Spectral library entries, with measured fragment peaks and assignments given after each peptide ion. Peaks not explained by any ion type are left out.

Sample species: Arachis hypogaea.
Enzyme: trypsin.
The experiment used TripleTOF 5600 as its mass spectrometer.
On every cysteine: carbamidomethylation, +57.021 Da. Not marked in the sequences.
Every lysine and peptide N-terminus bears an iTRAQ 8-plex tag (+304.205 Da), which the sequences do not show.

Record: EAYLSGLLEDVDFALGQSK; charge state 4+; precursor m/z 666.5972
mz=505.288, abundance=100, id=b2
mz=668.349, abundance=94, id=b3
mz=434.251, abundance=67, id=b1
mz=925.485, abundance=54, id=b6
mz=538.343, abundance=46, id=y2
mz=136.076, abundance=35, id=imm. Y
mz=640.354, abundance=30, id=a3
mz=723.439, abundance=29, id=y4
mz=451.322, abundance=26, id=y1
mz=358.158, abundance=20, id=internal LED
mz=263.103, abundance=18, id=internal DF
mz=907.481, abundance=15, id=b6-H2O
mz=235.107, abundance=14, id=internal AY
mz=334.139, abundance=13, id=internal DFA
mz=836.520, abundance=13, id=y5
mz=243.135, abundance=12, id=internal LE
mz=477.303, abundance=11, id=a2
mz=215.101, abundance=10, id=internal DV
mz=706.403, abundance=9, id=y4-NH3
mz=649.372, abundance=9, id=y3-NH3
mz=258.144, abundance=9, id=internal LSG
mz=186.087, abundance=8, id=internal GQ
mz=330.128, abundance=7, id=internal DVD
mz=305.210, abundance=7, id=intact tag
mz=868.477, abundance=7, id=b5
mz=1151.634, abundance=7, id=y8-H2O
mz=245.079, abundance=7, id=internal ED
mz=705.424, abundance=7, id=y4-H2O
mz=781.438, abundance=7, id=b4
mz=1151.667, abundance=7, id=b8
mz=850.465, abundance=7, id=b5-H2O
Confidence: very high

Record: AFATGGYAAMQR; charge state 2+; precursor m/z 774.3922
mz=1547.791, abundance=100, id=p
mz=376.250, abundance=13, id=b1
mz=1025.471, abundance=7, id=y10
mz=1172.563, abundance=6, id=y11
mz=175.120, abundance=5, id=y1
mz=853.384, abundance=4, id=y8
mz=523.328, abundance=4, id=b2
mz=954.436, abundance=4, id=y9
mz=796.387, abundance=3, id=y7
mz=809.438, abundance=3, id=b6
mz=739.360, abundance=3, id=y6
mz=594.344, abundance=2, id=b3
mz=972.505, abundance=2, id=b7
mz=1114.570, abundance=2, id=b9
mz=348.249, abundance=2, id=a1
mz=1043.538, abundance=2, id=b8
mz=434.220, abundance=2, id=y3
mz=417.191, abundance=1, id=y3-NH3
mz=677.382, abundance=1, id=b4-H2O
Confidence: very high